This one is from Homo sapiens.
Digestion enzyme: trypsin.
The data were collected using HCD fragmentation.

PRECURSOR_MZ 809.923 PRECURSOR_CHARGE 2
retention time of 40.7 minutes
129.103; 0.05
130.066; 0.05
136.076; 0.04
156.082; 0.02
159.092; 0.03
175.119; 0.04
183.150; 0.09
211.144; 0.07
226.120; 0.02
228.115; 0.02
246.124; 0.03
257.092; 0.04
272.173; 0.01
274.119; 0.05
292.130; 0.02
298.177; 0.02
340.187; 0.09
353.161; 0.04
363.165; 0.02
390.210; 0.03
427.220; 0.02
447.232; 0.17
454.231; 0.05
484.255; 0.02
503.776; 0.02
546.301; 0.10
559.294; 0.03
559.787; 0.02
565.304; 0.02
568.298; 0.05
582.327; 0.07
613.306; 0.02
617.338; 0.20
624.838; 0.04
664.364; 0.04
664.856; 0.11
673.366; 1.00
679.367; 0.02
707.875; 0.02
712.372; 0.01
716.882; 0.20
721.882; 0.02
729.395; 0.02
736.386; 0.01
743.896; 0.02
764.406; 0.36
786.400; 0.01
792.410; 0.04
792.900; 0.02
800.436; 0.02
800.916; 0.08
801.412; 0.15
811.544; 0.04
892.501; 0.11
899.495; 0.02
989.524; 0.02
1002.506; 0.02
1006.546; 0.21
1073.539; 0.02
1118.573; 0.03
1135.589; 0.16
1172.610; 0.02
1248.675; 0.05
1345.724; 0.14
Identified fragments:
imm W	159.092
y(1)	175.119
int(PL-CO)	183.150
int(PL)	211.144
a(2)	246.124
b(2)	274.119
int(SPL)	298.177
int(PLE)	340.187
b(3)-H2O	353.161
y(4)	390.210
int(SPLE)	427.220
y(5)	447.232
int(PLEN)	454.231
b(4)	484.255
y(10)++	503.776
y(6)	546.301
y(11)-H2O++	559.294
y(11)-NH3++	559.787
y(11)++	568.298
int(PLENK)	582.327
y(7)	617.338
y(12)++	624.838
y(13)-H2O++	664.364
y(13)-NH3++	664.856
y(13)++	673.366
y(14)-H2O++	707.875
y(14)++	716.882
int(PLENKF)	729.395
y(8)	764.406
parent-H2O++	800.916
parent-NH3++	801.412
y(9)	892.501
y(10)-NH3	989.524
b(8)	1002.506
y(10)	1006.546
b(9)	1073.539
y(11)	1135.589
b(10)	1172.610
y(12)	1248.675
y(13)	1345.724
Match: WSPLENKFAVGSGAR
Assignment confidence: 0.99
Theoretical neutral mass: 1617.8263 Da
Intensity explained: 87%
Cleavages seen: 12 of 14
From protein: Actin-related protein 2/3 complex subunit 1A (ARPC1A, Q92747)
Position in protein: 104-118
Organism: Homo sapiens
Observed mass: 1617.831 Da
Order not shown by the fragments: S12-A14